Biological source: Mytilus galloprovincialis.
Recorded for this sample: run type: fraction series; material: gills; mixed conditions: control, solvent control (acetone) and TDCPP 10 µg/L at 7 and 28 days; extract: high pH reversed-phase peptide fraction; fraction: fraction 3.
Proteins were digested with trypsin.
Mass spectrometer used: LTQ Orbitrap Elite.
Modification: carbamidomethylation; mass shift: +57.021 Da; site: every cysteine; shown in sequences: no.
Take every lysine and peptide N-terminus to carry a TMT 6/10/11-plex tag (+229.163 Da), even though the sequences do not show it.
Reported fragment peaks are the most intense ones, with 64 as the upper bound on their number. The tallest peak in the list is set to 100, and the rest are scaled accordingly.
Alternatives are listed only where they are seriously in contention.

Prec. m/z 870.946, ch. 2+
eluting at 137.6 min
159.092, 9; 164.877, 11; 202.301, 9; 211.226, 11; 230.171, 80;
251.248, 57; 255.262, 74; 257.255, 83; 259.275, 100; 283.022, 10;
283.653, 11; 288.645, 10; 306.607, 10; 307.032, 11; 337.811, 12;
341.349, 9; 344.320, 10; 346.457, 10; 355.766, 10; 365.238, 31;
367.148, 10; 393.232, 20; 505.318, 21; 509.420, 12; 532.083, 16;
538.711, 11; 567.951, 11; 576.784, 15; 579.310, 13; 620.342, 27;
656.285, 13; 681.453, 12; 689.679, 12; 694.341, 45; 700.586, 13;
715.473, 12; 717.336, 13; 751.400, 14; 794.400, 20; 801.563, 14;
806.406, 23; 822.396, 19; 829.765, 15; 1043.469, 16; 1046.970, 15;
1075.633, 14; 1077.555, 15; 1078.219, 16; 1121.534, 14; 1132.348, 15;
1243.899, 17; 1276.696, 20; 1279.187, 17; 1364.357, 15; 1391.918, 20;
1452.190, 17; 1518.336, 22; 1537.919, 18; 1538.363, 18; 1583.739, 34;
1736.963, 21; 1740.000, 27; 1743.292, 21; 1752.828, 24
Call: YWDQLADDEK [almost certain, 99%]
Modifications: only the fixed ones
Calculated mass: 1739.8772 Da
Matched intensity: 24%
Bond coverage: 7 of 9
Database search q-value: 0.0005
Source protein: UDP-N-acetylglucosamine diphosphorylase (MGAL_10B049153, A0A8B6DNN5)
Position in protein: 21-30
Organism: Mytilus galloprovincialis
Order not fixed by the main ion series: A6-D7, E9-K10
Annotated peaks:
159.092, 9 "imm(W)"; 164.877, 11 "n/a"; 202.301, 9 "n/a"; 211.226, 11 "n/a"; 230.171, 80 "whole tag";
251.248, 57 "n/a"; 255.262, 74 "n/a"; 257.255, 83 "n/a"; 259.275, 100 "n/a"; 283.022, 10 "n/a";
283.653, 11 "n/a"; 288.645, 10 "n/a"; 306.607, 10 "n/a"; 307.032, 11 "n/a"; 337.811, 12 "n/a";
341.349, 9 "n/a"; 344.320, 10 "n/a"; 346.457, 10 "n/a"; 355.766, 10 "n/a"; 365.238, 31 "a1";
367.148, 10 "n/a"; 393.232, 20 "b1"; 505.318, 21 "y2"; 509.420, 12 "n/a"; 532.083, 16 "n/a";
538.711, 11 "n/a"; 567.951, 11 "n/a"; 576.784, 15 "n/a"; 579.310, 13 "b2"; 620.342, 27 "y3";
656.285, 13 "n/a"; 681.453, 12 "n/a"; 689.679, 12 "n/a"; 694.341, 45 "b3"; 700.586, 13 "n/a";
715.473, 12 "n/a"; 717.336, 13 "n/a"; 751.400, 14 "n/a"; 794.400, 20 "a4"; 801.563, 14 "n/a";
806.406, 23 "y5"; 822.396, 19 "b4"; 829.765, 15 "n/a"; 1043.469, 16 "n/a"; 1046.970, 15 "n/a";
1075.633, 14 "n/a"; 1077.555, 15 "n/a"; 1078.219, 16 "n/a"; 1121.534, 14 "b7"; 1132.348, 15 "n/a";
1243.899, 17 "n/a"; 1276.696, 20 "n/a"; 1279.187, 17 "n/a"; 1364.357, 15 "n/a"; 1391.918, 20 "n/a";
1452.190, 17 "n/a"; 1518.336, 22 "n/a"; 1537.919, 18 "n/a"; 1538.363, 18 "n/a"; 1583.739, 34 "n/a";
1736.963, 21 "n/a"; 1740.000, 27 "n/a"; 1743.292, 21 "n/a"; 1752.828, 24 "n/a"